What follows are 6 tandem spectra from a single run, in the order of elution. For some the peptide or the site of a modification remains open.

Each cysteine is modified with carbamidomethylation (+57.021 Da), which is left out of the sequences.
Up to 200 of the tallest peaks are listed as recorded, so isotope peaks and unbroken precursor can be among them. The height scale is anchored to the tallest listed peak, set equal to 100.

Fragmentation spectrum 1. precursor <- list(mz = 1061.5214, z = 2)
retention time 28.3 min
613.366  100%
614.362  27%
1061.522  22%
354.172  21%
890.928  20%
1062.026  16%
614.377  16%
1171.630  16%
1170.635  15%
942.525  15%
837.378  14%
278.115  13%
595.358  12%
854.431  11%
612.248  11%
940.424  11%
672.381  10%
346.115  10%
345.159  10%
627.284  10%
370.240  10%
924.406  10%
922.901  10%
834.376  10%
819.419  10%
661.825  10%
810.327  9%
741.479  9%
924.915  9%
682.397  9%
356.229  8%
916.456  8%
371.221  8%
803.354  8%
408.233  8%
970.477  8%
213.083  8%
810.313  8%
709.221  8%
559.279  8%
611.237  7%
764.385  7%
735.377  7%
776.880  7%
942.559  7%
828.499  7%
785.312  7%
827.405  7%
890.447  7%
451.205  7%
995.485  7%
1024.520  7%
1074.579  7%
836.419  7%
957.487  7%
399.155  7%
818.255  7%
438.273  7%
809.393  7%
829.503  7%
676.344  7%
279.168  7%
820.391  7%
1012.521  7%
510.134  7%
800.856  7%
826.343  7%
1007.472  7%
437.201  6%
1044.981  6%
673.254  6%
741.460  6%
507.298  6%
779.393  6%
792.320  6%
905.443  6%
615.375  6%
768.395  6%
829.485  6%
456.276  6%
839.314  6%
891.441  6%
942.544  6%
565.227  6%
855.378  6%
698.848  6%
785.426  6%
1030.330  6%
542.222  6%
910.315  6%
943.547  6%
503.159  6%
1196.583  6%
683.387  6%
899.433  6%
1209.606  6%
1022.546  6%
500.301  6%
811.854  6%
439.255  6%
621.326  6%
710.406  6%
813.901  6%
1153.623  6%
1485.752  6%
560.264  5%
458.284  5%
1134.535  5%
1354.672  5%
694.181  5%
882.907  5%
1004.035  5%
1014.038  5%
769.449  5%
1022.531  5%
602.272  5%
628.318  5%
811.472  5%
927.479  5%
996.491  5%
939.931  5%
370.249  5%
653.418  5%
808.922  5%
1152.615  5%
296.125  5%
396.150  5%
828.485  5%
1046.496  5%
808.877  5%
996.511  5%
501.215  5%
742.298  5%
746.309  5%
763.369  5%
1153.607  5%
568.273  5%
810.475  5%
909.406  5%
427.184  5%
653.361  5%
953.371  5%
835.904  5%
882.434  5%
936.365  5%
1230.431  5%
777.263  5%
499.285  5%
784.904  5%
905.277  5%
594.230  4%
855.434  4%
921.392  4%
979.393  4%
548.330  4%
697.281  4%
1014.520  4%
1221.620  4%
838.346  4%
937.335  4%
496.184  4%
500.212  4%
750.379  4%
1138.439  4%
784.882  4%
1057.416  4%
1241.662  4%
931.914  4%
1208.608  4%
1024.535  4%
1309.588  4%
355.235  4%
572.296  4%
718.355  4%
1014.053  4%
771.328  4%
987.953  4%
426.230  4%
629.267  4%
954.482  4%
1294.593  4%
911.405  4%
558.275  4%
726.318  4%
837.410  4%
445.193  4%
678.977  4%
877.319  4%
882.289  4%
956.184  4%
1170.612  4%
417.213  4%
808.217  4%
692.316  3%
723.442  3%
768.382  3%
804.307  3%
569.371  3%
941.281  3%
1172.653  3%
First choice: LLQTTNNS[Phospho]PMNSKPQQIK (prob. 0.85)
Explained intensity: 24% | Organism: Homo sapiens | Order not shown by the fragments: L1-Q3, T5-N7, P9-M10, P14-Q16, I17-K18
Explained peaks:
y5	613.366
y6	741.460
y7	828.499
y8	942.544
y10	1170.635
b3	355.235
b4	456.276
b7	785.426
b16²⁺	931.914
y3-H2O	370.249
y4-NH3	499.285
y7-H2O	810.475
y7-NH3	811.472
y10-H2O	1152.615
y10-NH3	1153.623
y14-H3PO4²⁺	784.904
y16-H3PO4²⁺	899.433
y16-NH3²⁺	939.931
b4-H2O	438.273
b4-NH3	439.255
b6-H2O	653.361
b7-NH3	768.395
b8-H3PO4	854.431
b11-H3PO4	1196.583
prec-H3PO4²⁺	1012.521
prec²⁺	1061.522
PMNSK internal	558.275
y7 13C	829.503
b8-H3PO4 13C	855.434
y16-NH3²⁺ 13C	940.424
y8 13C	943.547
prec²⁺ 13C	1062.026
y10 13C	1171.630

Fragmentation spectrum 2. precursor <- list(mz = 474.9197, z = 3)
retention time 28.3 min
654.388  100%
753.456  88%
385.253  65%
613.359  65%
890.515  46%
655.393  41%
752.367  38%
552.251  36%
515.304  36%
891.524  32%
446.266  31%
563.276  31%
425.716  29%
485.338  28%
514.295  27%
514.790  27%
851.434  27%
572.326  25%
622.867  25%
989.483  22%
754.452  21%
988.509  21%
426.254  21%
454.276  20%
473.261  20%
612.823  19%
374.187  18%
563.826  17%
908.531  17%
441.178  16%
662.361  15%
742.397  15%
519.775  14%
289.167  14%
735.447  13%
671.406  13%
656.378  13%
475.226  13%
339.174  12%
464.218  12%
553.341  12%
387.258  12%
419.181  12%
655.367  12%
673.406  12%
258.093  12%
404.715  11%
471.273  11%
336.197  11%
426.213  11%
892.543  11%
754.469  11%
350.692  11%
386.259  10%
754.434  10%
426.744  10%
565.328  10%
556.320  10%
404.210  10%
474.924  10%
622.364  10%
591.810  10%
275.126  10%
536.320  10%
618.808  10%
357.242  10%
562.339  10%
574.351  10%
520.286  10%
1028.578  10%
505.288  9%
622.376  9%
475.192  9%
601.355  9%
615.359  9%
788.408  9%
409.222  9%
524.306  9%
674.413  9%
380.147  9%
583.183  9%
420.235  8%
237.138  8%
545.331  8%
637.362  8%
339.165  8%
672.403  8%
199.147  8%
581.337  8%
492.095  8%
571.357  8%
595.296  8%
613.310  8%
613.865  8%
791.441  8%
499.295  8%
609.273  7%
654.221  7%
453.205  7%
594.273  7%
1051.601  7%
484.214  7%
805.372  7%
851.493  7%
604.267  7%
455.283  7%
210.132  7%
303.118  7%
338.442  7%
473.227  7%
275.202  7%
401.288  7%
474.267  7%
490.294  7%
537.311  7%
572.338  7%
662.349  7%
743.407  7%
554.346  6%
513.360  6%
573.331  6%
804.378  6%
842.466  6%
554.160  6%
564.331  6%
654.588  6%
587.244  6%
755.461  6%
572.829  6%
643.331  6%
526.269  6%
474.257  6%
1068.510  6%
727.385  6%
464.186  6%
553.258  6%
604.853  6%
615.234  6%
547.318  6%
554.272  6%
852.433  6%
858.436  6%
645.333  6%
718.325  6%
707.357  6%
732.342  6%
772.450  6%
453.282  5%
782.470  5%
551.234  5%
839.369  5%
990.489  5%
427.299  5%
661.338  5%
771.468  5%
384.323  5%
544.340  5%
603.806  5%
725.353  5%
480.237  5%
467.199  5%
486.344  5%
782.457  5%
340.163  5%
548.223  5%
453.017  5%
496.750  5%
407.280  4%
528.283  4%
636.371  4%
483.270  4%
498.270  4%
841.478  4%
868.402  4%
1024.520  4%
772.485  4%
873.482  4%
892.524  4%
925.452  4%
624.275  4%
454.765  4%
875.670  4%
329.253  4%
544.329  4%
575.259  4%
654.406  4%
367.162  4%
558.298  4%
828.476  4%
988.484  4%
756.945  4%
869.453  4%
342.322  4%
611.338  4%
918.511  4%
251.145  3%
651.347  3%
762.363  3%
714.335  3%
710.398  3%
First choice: VVVHHVTVS[Phospho]PLR (prob. 0.99)
Explained intensity: 38% | Organism: Homo sapiens | Order not shown by the fragments: P10-R12
Explained peaks:
y3	385.253
y4	552.251
y6	752.367
y7	851.434
y8	988.509
y9²⁺	563.276
y10²⁺	612.823
y11²⁺	662.361
b2	199.147
b5	572.326
b6	671.406
b6²⁺	336.197
b7	772.450
y4-H3PO4	454.276
y5-H3PO4	553.341
y6-H3PO4	654.388
y7-H3PO4	753.456
y8-H3PO4	890.515
y9-H3PO4²⁺	514.295
y9-H2O²⁺	554.272
y10-H3PO4²⁺	563.826
y10-H2O²⁺	603.806
y11-H3PO4²⁺	613.359
b7-H2O	754.434
a5	544.329
prec³⁺	474.924
HH internal	275.126
VVHH internal	473.261
y3 13C	386.259
y4-H3PO4 13C	455.283
VVHH internal 13C	474.267
y4 13C	553.258
y5-H3PO4 13C	554.346
y10-H3PO4²⁺ 13C	564.331
b5 13C	573.331
y11-H3PO4²⁺ 13C	613.865
y7 13C	852.433
y8-H3PO4 13C	891.524
y8-H3PO4 13C2	892.524

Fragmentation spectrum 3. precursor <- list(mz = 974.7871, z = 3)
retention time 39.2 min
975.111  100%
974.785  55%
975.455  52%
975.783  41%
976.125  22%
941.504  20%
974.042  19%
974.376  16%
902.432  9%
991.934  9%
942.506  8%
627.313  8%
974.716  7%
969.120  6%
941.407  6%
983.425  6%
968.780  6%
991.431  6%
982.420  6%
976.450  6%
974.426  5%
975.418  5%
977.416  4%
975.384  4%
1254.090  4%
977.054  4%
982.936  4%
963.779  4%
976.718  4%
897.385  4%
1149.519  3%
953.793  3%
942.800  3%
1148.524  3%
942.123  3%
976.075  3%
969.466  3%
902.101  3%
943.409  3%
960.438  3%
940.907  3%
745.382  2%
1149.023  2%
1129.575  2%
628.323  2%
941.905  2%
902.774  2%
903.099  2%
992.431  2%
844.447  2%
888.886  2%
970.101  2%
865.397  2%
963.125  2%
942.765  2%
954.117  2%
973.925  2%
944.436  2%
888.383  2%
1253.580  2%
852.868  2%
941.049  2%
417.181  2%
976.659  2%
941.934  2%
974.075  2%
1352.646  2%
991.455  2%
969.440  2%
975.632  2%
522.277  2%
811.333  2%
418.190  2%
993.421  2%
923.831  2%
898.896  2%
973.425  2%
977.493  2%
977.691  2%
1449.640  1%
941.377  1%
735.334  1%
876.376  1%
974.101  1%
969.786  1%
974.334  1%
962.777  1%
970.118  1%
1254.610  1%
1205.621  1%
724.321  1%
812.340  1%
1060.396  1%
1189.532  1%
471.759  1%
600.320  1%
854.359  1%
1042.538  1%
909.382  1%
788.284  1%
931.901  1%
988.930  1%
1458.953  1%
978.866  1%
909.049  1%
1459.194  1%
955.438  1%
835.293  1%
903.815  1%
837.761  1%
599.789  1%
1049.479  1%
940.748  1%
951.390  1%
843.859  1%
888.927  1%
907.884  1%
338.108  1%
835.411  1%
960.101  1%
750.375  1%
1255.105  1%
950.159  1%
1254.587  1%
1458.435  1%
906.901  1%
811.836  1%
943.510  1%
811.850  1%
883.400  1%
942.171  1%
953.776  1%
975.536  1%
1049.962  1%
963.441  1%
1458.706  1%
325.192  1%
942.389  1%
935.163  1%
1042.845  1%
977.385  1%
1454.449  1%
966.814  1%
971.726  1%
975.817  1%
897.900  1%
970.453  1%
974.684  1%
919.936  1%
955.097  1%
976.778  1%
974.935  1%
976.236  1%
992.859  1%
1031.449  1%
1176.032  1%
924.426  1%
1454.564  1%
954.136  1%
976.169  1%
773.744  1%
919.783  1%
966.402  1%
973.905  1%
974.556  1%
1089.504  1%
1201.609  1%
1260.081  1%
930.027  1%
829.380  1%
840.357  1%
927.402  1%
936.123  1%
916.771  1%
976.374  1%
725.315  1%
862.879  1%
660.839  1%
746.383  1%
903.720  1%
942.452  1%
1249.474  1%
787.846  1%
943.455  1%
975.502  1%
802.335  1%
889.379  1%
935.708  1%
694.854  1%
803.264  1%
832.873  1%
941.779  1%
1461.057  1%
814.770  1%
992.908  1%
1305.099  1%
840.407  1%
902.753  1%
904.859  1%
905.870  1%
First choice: M[Oxidation]APTPIPTRSPS[Phospho]DSSTASTPVAEQIER (prob. 0.30); or M[Oxidation]APTPIPTRS[Phospho]PSDSSTASTPVAEQIER (prob. 0.20); or M[Oxidation]APTPIPTRSPSDS[Phospho]STASTPVAEQIER (prob. 0.15); or M[Oxidation]APTPIPTRSPSDSS[Phospho]TASTPVAEQIER (prob. 0.10)
Explained peaks for the leading candidate:
y6	745.382
y7	844.447
y8	941.504
y9	1042.538
y10	1129.575
y13²⁺	694.854
y19²⁺	1049.479
y21²⁺	1148.524
y25²⁺	1352.646
y25³⁺	902.101
b4	417.181
b6	627.313
b13²⁺	724.321
b15²⁺	811.333
b17²⁺	897.385
b18²⁺	940.907
b19²⁺	991.431
b21²⁺	1089.504
b23²⁺	1189.532
b24²⁺	1253.580
y14-NH3	1458.706
b15-H2O²⁺	802.335
b16-H2O²⁺	852.868
b17-H2O²⁺	888.383
b18-H2O²⁺	931.901
b19-H2O²⁺	982.420
b19-NH3²⁺	982.936
b20-NH3²⁺	1031.449
prec-H3PO4³⁺	942.123
prec-H2O³⁺	968.780
prec³⁺	974.785
y6 13C	746.383
b15²⁺ 13C	811.836
b15²⁺ 13C2	812.340
b17-H2O²⁺ 13C	888.886
y25³⁺ 13C	902.432
y25³⁺ 13C2	902.774
prec-H3PO4³⁺ 13C	942.452
prec-H2O³⁺ 13C	969.120
prec³⁺ 13C	975.111
b19²⁺ 13C	991.934
b19²⁺ 13C2	992.431
y21²⁺ 13C	1149.023
y21²⁺ 13C2	1149.519
b24²⁺ 13C	1254.090
b24²⁺ 13C2	1254.587

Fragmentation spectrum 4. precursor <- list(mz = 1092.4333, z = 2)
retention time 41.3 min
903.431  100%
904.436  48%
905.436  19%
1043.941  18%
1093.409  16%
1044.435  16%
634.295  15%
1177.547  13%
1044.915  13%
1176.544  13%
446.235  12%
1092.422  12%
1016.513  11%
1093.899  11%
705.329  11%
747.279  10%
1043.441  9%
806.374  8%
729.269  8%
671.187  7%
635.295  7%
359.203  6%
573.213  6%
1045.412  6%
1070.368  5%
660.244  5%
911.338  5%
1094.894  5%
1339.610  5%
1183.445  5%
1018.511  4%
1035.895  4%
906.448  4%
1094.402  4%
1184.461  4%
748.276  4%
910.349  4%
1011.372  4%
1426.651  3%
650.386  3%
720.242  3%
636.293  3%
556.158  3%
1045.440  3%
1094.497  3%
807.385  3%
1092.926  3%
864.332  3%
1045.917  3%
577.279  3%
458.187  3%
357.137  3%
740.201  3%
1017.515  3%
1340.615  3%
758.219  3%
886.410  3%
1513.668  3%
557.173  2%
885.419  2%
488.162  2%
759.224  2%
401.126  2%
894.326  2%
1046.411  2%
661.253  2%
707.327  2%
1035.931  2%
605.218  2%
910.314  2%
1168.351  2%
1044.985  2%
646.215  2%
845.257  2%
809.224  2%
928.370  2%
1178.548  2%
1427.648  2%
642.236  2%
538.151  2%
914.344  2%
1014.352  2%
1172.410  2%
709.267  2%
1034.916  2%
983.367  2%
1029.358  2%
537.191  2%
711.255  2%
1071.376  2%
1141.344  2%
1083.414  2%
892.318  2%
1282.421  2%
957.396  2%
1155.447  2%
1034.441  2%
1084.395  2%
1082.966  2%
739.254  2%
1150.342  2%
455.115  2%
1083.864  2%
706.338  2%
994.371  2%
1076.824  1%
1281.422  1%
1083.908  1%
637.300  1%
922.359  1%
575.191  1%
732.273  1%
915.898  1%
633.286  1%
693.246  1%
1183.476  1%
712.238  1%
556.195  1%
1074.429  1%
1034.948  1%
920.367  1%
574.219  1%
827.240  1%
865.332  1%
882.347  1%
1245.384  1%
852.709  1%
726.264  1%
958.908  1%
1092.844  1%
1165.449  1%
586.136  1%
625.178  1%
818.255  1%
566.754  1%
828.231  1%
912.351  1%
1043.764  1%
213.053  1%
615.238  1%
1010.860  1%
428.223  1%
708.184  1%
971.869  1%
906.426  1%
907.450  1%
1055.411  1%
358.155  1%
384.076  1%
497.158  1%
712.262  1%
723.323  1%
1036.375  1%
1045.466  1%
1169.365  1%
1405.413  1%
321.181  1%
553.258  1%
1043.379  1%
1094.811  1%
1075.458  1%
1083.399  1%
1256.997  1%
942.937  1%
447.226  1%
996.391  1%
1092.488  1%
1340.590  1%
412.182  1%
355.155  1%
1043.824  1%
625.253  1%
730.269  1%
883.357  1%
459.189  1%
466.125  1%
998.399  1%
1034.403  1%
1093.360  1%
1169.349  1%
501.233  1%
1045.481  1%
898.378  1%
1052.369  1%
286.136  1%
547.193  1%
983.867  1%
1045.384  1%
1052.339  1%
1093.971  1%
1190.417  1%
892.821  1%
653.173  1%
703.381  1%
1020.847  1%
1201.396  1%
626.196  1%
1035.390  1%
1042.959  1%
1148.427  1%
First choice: TAS[Phospho]DTDSSYCIPTAGMSPSR (prob. 0.80); or T[Phospho]ASDTDSSYCIPTAGMSPSR (prob. 0.10); or TASDT[Phospho]DSSYCIPTAGMSPSR (prob. 0.05)
Organism: Homo sapiens
Explained peaks for the leading candidate:
y3	359.203
y4	446.235
y5	577.279
y6	634.295
y7	705.329
y8	806.374
y9	903.431
y10	1016.513
y11	1176.544
y12	1339.610
y13	1426.651
y14	1513.668
b4	455.115
b5	556.158
b6	671.187
b7	758.219
b8	845.257
b10	1168.351
b11	1281.422
y4-H2O	428.223
y9-H2O	885.419
y9-NH3	886.410
y18-H3PO4²⁺	957.396
b4-H3PO4	357.137
b5-H3PO4	458.187
b5-H2O	538.151
b6-H3PO4	573.213
b6-H2O	653.173
b7-H3PO4	660.244
b7-H2O	740.201
b8-H3PO4	747.279
b8-H2O	827.240
b9-H3PO4	910.349
b10-H3PO4	1070.368
b10-H2O	1150.342
b11-H3PO4	1183.445
prec-H3PO4²⁺	1043.441
prec-H2O²⁺	1083.414
prec²⁺	1092.422
S[Phospho]DT internal	384.076
b5-H3PO4 13C	459.189
b6-H3PO4 13C	574.219
y6 13C	635.295
y6 13C2	636.293
y6 13C3	637.300
b7-H3PO4 13C	661.253
y7 13C	706.338
b8-H3PO4 13C	748.276
b7 13C	759.224
y9 13C	904.436
y9 13C2	905.436
y10 13C	1017.515
prec-H3PO4²⁺ 13C	1043.941
prec-H3PO4²⁺ 13C2	1044.435
b10-H3PO4 13C	1071.376
prec-H2O²⁺ 13C	1083.908
prec²⁺ 13C	1092.926
b10 13C	1169.349
y11 13C	1177.547
y11 13C2	1178.548
b11 13C	1282.421
y12 13C	1340.615
y13 13C	1427.648

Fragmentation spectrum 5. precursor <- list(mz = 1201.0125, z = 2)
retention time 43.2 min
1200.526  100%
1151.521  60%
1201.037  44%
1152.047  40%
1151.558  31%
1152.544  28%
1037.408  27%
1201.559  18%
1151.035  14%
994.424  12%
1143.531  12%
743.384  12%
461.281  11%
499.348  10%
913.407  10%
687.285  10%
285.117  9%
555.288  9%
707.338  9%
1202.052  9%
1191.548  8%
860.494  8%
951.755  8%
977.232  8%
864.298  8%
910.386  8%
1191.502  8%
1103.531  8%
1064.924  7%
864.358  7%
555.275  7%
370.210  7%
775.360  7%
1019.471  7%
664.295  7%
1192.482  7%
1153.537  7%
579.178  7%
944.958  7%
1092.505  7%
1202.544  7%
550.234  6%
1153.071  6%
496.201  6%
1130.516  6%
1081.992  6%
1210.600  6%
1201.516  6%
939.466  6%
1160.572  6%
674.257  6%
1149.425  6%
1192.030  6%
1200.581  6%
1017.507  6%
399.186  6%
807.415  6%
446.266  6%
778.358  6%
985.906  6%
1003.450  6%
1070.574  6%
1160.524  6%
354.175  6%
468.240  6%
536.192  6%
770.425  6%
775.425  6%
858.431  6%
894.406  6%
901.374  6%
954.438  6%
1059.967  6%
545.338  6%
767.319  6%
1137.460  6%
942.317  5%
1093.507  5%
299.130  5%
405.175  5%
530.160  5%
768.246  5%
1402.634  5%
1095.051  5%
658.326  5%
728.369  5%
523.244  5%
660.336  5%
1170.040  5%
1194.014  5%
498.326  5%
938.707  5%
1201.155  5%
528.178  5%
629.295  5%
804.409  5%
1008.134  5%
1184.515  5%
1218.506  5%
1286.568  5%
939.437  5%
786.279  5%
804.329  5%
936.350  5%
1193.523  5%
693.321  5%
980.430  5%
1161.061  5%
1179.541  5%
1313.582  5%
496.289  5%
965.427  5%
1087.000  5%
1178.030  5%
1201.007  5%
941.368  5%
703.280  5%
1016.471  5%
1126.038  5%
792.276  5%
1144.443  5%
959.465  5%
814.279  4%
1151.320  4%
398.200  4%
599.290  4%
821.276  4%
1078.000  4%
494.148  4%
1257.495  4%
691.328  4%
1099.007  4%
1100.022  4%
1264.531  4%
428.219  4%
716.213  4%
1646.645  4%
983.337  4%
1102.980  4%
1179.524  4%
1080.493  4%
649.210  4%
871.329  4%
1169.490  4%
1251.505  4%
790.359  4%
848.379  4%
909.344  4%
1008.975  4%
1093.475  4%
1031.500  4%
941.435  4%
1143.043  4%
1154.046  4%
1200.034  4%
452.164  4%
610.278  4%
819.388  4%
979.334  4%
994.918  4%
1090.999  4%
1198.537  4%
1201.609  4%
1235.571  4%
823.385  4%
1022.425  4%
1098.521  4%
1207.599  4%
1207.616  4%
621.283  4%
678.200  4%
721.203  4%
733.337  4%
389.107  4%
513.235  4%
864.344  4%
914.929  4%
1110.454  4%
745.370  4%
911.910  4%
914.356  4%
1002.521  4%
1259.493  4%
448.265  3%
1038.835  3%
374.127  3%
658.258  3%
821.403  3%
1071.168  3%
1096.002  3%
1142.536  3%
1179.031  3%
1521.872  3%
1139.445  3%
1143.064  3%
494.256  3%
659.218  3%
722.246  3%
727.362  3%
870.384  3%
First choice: NSTLSDSGM[Oxidation]IDNLPDS[Phospho]PDEVAK (prob. 0.60)
Explained peaks:
y4	446.266
y9	1037.408
y11	1264.531
b9	909.344
b11	1137.460
b12	1251.505
y7-H3PO4	727.362
y9-H3PO4	939.437
y17-NH3²⁺	941.368
b3-H2O	285.117
b4-H2O	398.200
b4-NH3	399.186
b7-H2O	687.285
prec-NH3²⁺	1192.482
prec²⁺	1201.007
prec²⁺ 13C	1201.516

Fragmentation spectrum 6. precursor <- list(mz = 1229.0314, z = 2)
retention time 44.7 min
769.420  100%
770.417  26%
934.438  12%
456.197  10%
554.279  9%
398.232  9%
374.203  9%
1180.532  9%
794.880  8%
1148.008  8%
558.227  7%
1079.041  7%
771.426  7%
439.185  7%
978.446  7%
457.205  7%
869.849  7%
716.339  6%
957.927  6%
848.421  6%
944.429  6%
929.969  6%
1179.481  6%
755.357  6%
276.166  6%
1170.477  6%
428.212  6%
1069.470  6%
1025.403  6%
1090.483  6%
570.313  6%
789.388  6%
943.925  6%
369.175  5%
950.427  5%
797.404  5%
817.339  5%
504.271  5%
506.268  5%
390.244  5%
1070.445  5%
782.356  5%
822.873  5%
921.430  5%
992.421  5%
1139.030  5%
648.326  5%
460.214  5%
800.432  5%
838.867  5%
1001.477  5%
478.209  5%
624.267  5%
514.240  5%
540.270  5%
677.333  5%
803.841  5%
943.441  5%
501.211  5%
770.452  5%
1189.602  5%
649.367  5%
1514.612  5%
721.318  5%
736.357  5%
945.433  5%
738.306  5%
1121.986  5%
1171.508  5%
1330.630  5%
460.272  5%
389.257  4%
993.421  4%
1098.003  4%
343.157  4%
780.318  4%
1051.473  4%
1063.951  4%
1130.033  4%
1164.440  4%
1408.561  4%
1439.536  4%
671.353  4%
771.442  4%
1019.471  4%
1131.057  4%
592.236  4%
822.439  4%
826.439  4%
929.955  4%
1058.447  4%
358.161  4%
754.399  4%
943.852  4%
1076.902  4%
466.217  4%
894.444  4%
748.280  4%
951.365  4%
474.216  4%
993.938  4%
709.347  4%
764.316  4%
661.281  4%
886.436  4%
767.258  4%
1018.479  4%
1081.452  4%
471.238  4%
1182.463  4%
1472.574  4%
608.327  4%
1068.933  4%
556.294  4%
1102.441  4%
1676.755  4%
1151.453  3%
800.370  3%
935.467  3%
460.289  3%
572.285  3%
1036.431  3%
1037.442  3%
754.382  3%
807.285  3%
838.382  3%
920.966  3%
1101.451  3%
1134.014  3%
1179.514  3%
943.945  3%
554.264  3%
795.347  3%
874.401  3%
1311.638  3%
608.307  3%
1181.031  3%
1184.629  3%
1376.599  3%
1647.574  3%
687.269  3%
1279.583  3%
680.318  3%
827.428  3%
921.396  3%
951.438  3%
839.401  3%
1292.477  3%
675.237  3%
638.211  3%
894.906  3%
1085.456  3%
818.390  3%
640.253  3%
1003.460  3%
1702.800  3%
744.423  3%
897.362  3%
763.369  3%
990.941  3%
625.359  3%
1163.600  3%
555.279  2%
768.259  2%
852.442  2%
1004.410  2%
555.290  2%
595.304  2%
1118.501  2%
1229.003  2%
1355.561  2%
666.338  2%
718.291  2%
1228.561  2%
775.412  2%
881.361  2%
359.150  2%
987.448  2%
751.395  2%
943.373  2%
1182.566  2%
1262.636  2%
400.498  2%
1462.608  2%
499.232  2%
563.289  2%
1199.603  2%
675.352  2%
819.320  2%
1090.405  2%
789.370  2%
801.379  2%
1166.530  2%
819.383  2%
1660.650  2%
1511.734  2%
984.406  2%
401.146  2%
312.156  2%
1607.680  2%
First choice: DVATSPIS[Phospho]PTENNTT[Phospho]PPDALTR (prob. 0.80); or DVATSPISPT[Phospho]ENNTT[Phospho]PPDALTR (prob. 0.05)
Organism: Homo sapiens
Explained peaks for the leading candidate:
y2	276.166
y3	389.257
y4	460.289
y7	769.420
y8	950.427
y9	1051.473
y11	1279.583
y14²⁺	803.841
y17²⁺	992.421
y20²⁺	1121.986
y21²⁺	1171.508
b5	474.216
y7-H2O	751.395
y8-H3PO4	852.442
y14-NH3²⁺	795.347
y16-H3PO4²⁺	894.906
y17-H3PO4²⁺	943.441
b4-H2O	369.175
b7-H2O	666.338
PPDALT internal	595.304
y7 13C	770.417
y7 13C2	771.426
y17-H3PO4²⁺ 13C	943.945
y8 13C	951.438

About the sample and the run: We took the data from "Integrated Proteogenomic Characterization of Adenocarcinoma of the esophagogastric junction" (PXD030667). The sample under study is from Homo sapiens. Peptides were generated by digestion with trypsin. Spectra were acquired on autoflex.